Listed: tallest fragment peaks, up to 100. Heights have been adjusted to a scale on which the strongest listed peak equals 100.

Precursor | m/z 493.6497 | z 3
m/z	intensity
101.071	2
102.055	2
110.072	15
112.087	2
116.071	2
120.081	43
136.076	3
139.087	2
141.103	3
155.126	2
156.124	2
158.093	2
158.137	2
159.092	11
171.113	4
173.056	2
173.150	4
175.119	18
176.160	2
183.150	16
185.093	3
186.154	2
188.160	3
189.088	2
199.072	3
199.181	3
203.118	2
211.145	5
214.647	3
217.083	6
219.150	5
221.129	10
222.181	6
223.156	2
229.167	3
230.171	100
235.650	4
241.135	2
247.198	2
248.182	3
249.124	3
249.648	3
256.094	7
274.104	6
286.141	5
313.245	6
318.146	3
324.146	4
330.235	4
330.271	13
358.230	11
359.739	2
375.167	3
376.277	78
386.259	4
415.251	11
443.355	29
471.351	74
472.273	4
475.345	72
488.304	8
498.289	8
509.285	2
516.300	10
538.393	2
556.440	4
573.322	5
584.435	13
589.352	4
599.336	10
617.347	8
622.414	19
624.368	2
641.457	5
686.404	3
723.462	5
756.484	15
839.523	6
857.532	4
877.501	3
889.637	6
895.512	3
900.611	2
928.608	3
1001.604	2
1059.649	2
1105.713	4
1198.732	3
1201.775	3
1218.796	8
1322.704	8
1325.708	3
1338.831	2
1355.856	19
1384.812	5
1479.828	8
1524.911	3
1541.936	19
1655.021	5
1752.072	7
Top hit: K[TMT6plex]IIGDTFVK[TMT6plex]
Chance of being right: 95%
Modifications: a TMT 6/10/11-plex tag on K1 and a TMT 6/10/11-plex tag on K9
Chemical formula: C64[13C]8H121N13[15N]2O17
Calculated mass: 1477.9274 Da
Error: -0.1 ppm
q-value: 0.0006
Protein's organism: Homo sapiens
Neutral mass: 1477.927 Da
Marked peaks:
120.08 imm F
171.11 int(IG)
173.06 int(GD)
189.09 int(DT-CO)
199.07 int(DT-H2O)
217.08 int(DT)
221.13 int(TF-CO)
230.17 whole tag
249.12 int(TF)
256.09 int(GDT-H2O)
274.10 int(GDT)
286.14 int(IGD)
330.27 a1
376.28 y1
443.36 a2
471.35 b2
475.35 y2
556.44 a3
584.44 b3
622.41 y3
641.46 b4
723.46 y4
756.48 b5
839.52 b6-H2O
857.53 b6
877.50 y6-H2O
895.51 y6

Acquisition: The sample comes from Homo sapiens. Sample details: strain: iPSC line with NKX2-1 GFP and SFTPC tdTomato reporters; material: iPSC-derived alveolar epithelial type 2 cells; genotype: doxycycline-inducible KRAS G12D in AAVS1; extract: whole proteome; tmt mix: doxycycline vs vehicle. Proteins were cut into peptides with trypsin. MS/MS acquired on Q Exactive HF-X. Fragment peaks have been charge-reduced to 1+ wherever their charge could be determined.